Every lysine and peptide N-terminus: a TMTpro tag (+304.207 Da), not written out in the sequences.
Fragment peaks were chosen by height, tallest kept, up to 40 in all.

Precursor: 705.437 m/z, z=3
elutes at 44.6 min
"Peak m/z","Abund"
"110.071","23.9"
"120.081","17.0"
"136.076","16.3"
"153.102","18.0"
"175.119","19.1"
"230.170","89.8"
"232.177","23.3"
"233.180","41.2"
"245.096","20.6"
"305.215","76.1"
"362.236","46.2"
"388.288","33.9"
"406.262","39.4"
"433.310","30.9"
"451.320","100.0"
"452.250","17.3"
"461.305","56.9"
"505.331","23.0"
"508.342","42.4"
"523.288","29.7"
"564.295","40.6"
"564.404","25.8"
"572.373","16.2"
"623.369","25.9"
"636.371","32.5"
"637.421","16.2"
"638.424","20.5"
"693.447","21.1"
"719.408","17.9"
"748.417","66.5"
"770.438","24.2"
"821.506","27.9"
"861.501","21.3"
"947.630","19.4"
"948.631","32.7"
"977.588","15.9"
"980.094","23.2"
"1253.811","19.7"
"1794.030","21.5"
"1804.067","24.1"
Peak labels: 451.320 (y1 +K); 564.404 (y2 +I); 693.447 (y3 +E); 821.506 (y4 +Q); 1253.811 (y5 +K); 406.262 (b1 +T); 505.331 (b2 +V); 748.417 (b4 +QD); 861.501 (b5 +L); 433.310 (y1-H2O); 305.215 (cleaved tag)
Ranked matches:
- TVQDLKQEIK	99%
Elemental formula: C76[13C]21H167N17[15N]6O27
Intensity explained: 35%
Bond coverage: 8 of 9
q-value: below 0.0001
Source protein: Kinectin (KTN1, Q86UP2)
Residues: 830-839
Organism: Homo sapiens
Measured neutral mass: 2113.289 Da
Stretches of unproven order: Q3-D4

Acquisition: Sample origin: Homo sapiens. Recorded for this sample: strain: LNCaP; material: nuclear lysate. Digestion: trypsin. Instrument and fragmentation method: Orbitrap Exploris 480, HCD.